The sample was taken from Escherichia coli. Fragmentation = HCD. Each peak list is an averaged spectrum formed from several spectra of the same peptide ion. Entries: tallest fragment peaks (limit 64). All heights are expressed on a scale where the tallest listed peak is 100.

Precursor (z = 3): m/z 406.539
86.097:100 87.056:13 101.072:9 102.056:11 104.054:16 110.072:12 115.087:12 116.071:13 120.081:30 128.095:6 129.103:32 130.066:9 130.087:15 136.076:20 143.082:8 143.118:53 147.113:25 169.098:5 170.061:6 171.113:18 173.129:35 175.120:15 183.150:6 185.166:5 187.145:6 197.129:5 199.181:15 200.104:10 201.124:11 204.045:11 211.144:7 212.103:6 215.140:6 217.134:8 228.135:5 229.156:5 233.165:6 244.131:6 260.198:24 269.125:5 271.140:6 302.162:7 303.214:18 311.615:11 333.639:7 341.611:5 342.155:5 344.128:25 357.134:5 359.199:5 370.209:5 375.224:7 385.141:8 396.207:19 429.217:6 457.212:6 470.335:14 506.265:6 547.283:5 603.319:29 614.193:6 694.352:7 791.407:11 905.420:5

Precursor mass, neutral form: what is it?
Subtract 1.00728 from the m/z and multiply the result by 3: 1216.595 Da.

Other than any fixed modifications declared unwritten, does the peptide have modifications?
Negative.

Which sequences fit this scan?
AVAAGMNPMDLK
Confidence: 99%
Also possible: none

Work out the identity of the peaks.
86.10 immonium L/I | 87.06 immonium N | 104.05 immonium M | 129.10 y1-H2O | 130.09 y1-NH3 | 143.12 a2 | 147.11 y1 | 171.11 b2 | 200.10 int AAG | 260.20 y2 | 302.16 y5²⁺ | 344.13 int PMD | 370.21 b5 | 375.22 y3 | 457.21 int PMDL | 506.27 y4 | 603.32 y5 | 905.42 y8

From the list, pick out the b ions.
b2 and b5.

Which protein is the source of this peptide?
Chaperonin GroEL (groEL, P0A6F5), residues 106 to 117.